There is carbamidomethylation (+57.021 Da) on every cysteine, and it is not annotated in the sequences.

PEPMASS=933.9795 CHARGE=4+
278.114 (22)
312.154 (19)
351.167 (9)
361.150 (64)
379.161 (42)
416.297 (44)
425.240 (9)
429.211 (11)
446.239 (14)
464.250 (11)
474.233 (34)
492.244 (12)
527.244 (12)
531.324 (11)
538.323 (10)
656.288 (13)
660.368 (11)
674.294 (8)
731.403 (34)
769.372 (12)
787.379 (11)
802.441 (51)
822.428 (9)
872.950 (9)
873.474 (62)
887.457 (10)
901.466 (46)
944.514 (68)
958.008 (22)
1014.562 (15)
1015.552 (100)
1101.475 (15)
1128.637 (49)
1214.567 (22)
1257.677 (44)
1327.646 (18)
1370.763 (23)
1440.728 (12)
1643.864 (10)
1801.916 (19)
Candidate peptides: {"GGYTISDNSSGNKPDVILIGTGSELEIAAAAAEDLRK": 0.99}
PTMs: none | Molecular formula: C159H262N44O59 | Calculated monoisotopic mass: 3731.8854 Da | Precursor error: +0.9 ppm | Explained intensity: 83% | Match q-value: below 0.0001 | Protein: transketolase (LOC100781676, I1LFG4)
Ions assigned:
mz,ion
278.114,b(3)
312.154,PDV internal
351.167,a(4)
361.150,b(4)-H2O
379.161,b(4)
416.297,y(3)
425.240,PDVI internal
464.250,y(9)-NH3++
474.233,b(5)-H2O
492.244,b(5)
531.324,y(4)
538.323,PDVIL internal
660.368,y(5)
731.403,y(6)
802.441,y(7)
822.428,y(16)++
872.950,y(17)++
873.474,y(8)
901.466,y(18)++
944.514,y(9)
958.008,y(19)++
1015.552,y(10)
1128.637,y(11)
1257.677,y(12)
1370.763,y(13)
1643.864,y(16)
1801.916,y(18)

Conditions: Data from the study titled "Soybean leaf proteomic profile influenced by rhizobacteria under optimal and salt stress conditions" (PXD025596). The biological material was derived from Glycine max. Soybean seeds were inoculated with the rhizobacteria Rhizobium sp. SL42, Hydrogenophaga sp. SL48, or both, with or without Bradyrhizobium japonicum, and grown under optimal or 150 mM NaCl conditions. Leaf proteomes were compared between inoculated and control plants to study growth promotion and salt stress responses. Sample details: material: leaf; setting: growth chamber, vermiculite; time: 28 days after planting. Cleaved with trypsin. Spectra were acquired on Q Exactive HF.